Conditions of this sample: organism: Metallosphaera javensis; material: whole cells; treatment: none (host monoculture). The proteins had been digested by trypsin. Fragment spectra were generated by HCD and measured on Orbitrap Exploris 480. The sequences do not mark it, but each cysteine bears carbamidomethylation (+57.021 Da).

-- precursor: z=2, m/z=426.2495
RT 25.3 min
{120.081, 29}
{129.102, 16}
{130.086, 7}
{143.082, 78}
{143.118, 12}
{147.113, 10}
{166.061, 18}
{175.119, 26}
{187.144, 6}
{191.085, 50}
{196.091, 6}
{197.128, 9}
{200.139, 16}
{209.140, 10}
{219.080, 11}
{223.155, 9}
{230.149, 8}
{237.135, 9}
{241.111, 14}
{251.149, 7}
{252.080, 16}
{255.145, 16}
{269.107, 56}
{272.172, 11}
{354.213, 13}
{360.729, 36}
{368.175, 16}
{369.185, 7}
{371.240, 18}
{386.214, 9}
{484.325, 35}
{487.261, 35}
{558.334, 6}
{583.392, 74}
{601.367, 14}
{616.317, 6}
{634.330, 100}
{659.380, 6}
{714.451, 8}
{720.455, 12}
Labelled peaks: 175.119 y1 +R, 371.240 y3 +PV, 484.325 y4 +I, 583.392 y5 +V, 720.455 y6 +H, 360.729 y6²⁺, 269.107 b2 +MH, 368.175 b3 +V, 354.213 y3-NH3, 241.111 a2
Candidate: MHVIPVR
Estimated confidence: 98%
Precursor mass error: -0.3 ppm
Explained intensity: 35%
Cleavages seen: 5 of 6
Precursor neutral mass: 850.484 Da
Order taken from the database: P5-V6